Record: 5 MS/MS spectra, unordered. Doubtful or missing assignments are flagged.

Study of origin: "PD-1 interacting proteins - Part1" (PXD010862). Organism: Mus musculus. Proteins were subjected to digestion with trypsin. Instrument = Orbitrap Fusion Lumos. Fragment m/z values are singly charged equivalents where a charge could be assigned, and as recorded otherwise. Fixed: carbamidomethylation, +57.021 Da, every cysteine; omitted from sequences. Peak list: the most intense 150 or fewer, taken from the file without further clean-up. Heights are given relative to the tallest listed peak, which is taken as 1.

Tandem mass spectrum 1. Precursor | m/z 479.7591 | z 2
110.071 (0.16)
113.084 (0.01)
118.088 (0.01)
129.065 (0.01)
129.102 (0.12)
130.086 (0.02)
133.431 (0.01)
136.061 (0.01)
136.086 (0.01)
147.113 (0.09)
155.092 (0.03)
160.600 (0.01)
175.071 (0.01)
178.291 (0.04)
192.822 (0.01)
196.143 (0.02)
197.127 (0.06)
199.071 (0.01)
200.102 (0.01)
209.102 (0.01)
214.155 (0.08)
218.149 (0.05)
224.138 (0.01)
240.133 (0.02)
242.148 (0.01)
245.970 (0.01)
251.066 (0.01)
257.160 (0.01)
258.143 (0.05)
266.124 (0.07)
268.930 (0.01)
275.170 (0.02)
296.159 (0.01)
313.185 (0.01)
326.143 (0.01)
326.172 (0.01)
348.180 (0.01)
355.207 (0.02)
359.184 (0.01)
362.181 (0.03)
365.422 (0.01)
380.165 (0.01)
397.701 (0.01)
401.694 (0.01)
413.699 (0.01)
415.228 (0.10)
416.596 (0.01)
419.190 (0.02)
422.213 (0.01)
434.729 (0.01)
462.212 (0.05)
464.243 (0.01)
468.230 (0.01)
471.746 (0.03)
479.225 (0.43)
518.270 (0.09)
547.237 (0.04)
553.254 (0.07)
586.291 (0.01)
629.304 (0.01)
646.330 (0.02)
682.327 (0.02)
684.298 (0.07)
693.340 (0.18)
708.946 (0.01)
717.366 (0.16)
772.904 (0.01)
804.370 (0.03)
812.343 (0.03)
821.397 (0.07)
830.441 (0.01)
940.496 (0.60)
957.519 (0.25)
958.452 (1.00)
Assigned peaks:
mz,ion
147.113,y1 +K
218.149,y2 +A
355.207,y3 +H
518.270,y4 +Y
646.330,y5 +Q
717.366,y6 +A
359.184,y6²⁺
830.441,y7 +L
242.148,b2 +QL
313.185,b3 +A
129.102,y1-H2O
130.086,y1-NH3
629.304,y5-NH3
224.138,b2-H2O
296.159,b3-NH3
586.291,b5-H2O
362.181,b6-H2O²⁺
397.701,b7-H2O²⁺
214.155,a2
110.071,Imm-H
Top candidate: QLAQYHAK (confidence 0.99)
Modified residues: none | Theoretical neutral mass: 957.5032 Da | Matched intensity: 20% | Bond coverage: 7 of 7 | Observed mass: 957.504 Da

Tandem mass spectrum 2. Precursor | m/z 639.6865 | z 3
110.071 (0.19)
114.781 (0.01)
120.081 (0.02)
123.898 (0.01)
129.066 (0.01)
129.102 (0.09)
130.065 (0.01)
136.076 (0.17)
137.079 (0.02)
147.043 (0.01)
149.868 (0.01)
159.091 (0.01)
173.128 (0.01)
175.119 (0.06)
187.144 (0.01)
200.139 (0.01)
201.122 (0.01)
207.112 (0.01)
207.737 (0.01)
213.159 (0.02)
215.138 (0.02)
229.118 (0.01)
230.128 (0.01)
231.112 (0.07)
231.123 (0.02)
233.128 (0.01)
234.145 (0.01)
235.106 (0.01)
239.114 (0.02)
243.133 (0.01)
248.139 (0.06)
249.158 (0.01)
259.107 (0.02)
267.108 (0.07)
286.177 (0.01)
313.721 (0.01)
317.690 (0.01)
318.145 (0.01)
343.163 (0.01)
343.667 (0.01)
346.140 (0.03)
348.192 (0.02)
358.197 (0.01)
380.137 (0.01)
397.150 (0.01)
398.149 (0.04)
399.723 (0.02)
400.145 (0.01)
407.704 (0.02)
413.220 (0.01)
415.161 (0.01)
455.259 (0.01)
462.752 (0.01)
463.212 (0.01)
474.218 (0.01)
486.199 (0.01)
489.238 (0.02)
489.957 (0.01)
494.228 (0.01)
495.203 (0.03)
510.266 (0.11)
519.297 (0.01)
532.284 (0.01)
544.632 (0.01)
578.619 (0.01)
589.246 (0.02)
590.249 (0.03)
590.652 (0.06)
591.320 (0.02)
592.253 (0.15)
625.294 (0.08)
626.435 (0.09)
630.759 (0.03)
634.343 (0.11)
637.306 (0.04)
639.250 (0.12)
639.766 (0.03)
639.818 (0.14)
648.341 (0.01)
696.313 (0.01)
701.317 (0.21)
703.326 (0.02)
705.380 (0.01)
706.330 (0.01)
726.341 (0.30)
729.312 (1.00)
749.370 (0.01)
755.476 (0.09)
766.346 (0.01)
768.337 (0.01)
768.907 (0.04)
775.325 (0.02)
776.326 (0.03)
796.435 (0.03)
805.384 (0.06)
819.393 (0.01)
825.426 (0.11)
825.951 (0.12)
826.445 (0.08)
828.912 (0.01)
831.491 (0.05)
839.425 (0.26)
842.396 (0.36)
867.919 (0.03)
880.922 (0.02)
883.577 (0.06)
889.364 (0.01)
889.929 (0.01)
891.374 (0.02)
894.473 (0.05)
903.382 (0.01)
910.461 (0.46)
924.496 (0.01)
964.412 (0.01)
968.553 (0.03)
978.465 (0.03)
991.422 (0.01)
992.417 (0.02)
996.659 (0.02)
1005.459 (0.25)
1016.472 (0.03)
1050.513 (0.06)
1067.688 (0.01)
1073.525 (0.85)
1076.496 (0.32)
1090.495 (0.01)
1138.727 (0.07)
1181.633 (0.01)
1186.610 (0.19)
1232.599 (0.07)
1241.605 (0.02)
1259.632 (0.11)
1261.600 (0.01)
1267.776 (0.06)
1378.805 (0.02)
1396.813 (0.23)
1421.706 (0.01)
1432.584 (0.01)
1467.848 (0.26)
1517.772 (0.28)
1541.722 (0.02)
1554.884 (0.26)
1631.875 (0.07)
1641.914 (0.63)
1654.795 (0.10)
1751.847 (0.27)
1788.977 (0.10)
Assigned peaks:
mz,ion
175.119,y1 +R
626.435,y5
313.721,y5²⁺
755.476,y6 +E
883.577,y7 +K
996.659,y8 +L
1067.688,y9 +A
1138.727,y10 +A
1267.776,y11 +E
1396.813,y12 +E
1467.848,y13 +A
1554.884,y14 +S
1641.914,y15 +S
1788.977,y16 +F
200.139,y3-NH3²⁺
1378.805,y12-H2O
259.107,b2-NH3
346.140,b3-NH3
903.382,b9-H2O
1016.472,b10-H2O
637.306,b12-H2O²⁺
248.139,a2
120.081,Imm-F
Top candidate: QFSSAEEAALKEPIIKR (confidence 0.99)
Modified residues: none | Theoretical neutral mass: 1916.0367 Da | Matched intensity: 21% | Bond coverage: 13 of 16 | Observed mass: 1916.038 Da

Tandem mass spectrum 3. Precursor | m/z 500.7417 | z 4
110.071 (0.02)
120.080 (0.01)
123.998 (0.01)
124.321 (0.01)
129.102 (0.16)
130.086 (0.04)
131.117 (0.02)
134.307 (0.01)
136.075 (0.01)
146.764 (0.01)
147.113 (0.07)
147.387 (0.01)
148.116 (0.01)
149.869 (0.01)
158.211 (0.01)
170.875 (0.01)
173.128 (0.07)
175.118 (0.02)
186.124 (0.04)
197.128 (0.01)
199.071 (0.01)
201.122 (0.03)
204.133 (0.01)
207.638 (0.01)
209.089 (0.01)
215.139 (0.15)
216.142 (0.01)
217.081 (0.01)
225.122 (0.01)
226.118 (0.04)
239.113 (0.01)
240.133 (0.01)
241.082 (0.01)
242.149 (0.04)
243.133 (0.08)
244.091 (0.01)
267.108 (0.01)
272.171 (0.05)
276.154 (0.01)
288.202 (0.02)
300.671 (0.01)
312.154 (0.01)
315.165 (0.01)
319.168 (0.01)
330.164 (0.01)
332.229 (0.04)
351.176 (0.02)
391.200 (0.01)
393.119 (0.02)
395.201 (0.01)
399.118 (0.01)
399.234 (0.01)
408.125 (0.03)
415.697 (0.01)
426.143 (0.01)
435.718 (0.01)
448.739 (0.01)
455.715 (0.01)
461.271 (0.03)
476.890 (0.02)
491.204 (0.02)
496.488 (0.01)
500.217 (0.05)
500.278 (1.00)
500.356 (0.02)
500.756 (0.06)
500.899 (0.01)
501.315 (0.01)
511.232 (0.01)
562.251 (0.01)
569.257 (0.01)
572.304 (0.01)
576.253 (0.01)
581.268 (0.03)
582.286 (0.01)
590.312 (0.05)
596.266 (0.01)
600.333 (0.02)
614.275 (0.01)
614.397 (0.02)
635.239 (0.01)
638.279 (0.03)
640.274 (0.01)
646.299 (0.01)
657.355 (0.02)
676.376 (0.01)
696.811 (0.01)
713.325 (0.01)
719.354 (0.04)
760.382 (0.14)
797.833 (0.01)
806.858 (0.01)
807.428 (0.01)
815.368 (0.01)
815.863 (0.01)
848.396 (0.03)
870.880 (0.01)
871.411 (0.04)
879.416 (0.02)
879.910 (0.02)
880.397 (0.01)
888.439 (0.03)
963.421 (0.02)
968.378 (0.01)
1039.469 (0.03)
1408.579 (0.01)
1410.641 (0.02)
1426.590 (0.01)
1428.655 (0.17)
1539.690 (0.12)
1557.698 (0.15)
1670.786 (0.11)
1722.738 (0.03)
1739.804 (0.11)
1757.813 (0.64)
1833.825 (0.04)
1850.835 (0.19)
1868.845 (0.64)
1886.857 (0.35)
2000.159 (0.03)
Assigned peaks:
mz,ion
147.113,y1 +K
332.229,y3 +GK
461.271,y4 +E
590.312,y5 +E
719.354,y6 +E
848.396,y7 +E
963.421,y8 +D
646.299,y11²⁺ +EKA
1428.655,y12 +H
476.890,y12³⁺
1557.698,y13 +E
1670.786,y14 +L
1757.813,y15 +S
879.416,y15²⁺
1886.857,y16 +E
243.133,b2 +IE
330.164,b3 +S
1410.641,b12
129.102,y1-H2O
130.086,y1-NH3
572.304,y5-H2O
351.176,y6-H2O²⁺
415.697,y7-H2O²⁺
1739.804,y15-H2O
1868.845,y16-H2O
225.122,b2-H2O
312.154,b3-H2O
696.811,b12-H2O²⁺
215.139,a2
496.488,precursor-NH3⁴⁺
173.128,internal-SL-CO
186.124,internal-GK
199.071,internal-ES-H2O
201.122,internal-SL
217.081,internal-ES
239.113,internal-EH-CO
267.108,internal-EH
315.165,internal-KAD
395.201,internal-HEK
110.071,Imm-H
148.116,y1 M+1
216.142,a2 M+1
879.910,y15²⁺ M+1
Top candidate: IESLEHEKADEEEEGKK (confidence 0.99)
Modified residues: none | Theoretical neutral mass: 1998.9382 Da | Matched intensity: 57% | Bond coverage: 13 of 16 | Observed mass: 1998.938 Da

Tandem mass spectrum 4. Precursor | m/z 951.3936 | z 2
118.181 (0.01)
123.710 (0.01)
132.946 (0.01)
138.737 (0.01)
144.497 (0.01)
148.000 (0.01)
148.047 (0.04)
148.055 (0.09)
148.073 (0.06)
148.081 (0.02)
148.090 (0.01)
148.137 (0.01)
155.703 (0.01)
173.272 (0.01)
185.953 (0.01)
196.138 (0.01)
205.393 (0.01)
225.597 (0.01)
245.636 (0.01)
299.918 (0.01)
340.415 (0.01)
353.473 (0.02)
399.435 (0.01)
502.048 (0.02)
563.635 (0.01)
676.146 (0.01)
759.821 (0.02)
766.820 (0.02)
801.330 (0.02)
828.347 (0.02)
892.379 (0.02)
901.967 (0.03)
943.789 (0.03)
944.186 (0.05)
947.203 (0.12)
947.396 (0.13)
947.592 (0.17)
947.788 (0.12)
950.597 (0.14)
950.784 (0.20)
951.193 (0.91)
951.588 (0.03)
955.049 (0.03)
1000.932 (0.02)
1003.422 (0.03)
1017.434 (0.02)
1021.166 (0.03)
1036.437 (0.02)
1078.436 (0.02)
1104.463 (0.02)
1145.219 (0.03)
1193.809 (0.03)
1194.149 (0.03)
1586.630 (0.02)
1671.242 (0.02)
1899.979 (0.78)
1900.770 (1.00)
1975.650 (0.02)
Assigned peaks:
mz,ion
801.330,b6
Top candidate: FMFCSKACCDEYKR (confidence 0.60)
Observed mass: 1900.773 Da

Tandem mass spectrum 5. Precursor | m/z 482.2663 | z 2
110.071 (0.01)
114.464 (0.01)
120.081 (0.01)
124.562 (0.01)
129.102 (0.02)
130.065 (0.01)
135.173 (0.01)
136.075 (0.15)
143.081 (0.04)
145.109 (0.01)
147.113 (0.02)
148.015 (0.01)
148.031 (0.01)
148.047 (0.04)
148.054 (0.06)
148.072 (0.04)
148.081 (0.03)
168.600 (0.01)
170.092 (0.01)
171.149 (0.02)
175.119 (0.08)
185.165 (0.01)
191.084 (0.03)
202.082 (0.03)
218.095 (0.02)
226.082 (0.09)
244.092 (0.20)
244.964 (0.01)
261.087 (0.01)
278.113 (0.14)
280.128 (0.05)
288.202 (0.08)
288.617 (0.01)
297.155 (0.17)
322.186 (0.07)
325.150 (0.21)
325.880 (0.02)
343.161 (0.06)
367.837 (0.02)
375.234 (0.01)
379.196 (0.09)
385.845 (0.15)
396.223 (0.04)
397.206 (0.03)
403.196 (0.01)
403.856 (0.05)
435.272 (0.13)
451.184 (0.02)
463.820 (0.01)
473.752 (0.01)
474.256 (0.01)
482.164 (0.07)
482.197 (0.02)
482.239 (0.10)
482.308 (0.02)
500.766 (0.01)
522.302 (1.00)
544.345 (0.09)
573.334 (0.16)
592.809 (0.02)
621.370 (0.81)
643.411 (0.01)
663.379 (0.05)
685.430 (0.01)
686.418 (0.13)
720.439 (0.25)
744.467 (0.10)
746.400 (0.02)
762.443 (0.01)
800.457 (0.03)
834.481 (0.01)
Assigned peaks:
mz,ion
175.119,y1 +R
322.186,y2 +F
435.272,y3 +L
522.302,y4 +S
621.370,y5 +V
720.439,y6 +V
834.481,y7 +N
244.092,b2 +EN
343.161,b3 +V
226.082,b2-H2O
325.150,b3-H2O
473.752,precursor-NH3²⁺
120.081,Imm-F
474.256,precursor-NH3²⁺ M+1
Top candidate: ENVVSLFR (confidence 0.99)
Modified residues: none | Theoretical neutral mass: 962.5185 Da | Matched intensity: 56% | Bond coverage: 7 of 7 | Observed mass: 962.518 Da